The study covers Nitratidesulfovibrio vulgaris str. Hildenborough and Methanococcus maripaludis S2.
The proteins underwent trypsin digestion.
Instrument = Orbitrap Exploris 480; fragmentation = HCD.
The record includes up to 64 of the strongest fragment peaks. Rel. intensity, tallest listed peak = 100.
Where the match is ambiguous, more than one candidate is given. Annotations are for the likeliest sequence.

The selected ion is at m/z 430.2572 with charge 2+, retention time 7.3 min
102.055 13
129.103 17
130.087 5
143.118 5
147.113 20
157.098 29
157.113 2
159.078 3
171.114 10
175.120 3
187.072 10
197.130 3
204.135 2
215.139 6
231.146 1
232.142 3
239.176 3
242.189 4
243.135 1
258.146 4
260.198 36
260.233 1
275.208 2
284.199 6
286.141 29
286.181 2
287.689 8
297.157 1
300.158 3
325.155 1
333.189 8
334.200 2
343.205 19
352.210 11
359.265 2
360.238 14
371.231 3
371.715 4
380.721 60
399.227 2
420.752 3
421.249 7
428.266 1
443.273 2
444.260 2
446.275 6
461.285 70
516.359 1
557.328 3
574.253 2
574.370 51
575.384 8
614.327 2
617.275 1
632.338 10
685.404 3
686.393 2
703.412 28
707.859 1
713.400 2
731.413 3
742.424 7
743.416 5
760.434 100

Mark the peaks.
| m/z | ion |
|---|---|
| 147.11 | y1 |
| 360.24 | y3 |
| 461.29 | y4 |
| 231.15 | y4 2+ |
| 574.37 | y5 |
| 287.69 | y5 2+ |
| 703.41 | y6 |
| 352.21 | y6 2+ |
| 760.43 | y7 |
| 380.72 | y7 2+ |
| 157.10 | b2 |
| 286.14 | b3 |
| 399.23 | b4 |
| 713.40 | b7 |
| 130.09 | y1-NH3 |
| 443.27 | y4-H2O |
| 444.26 | y4-NH3 |
| 685.40 | y6-H2O |
| 742.42 | y7-H2O |
| 371.72 | y7-H2O 2+ |
| 129.10 | a2 |
| 258.15 | a3 |
| 371.23 | a4 |
| 421.25 | precursor-H2O 2+ |
| 159.08 | TG internal |
| 187.07 | GE internal |
| 197.13 | IT-H2O internal |
| 215.14 | IT internal |
| 243.14 | EI internal |
| 300.16 | GEI internal |
| 428.27 | ITGR internal |
| 102.06 | E immonium |

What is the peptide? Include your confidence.
#1 VGEITGRK [secure]

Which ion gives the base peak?
m/z 760.434 is y7: the last 7 residues (GEITGRK), charge 1+.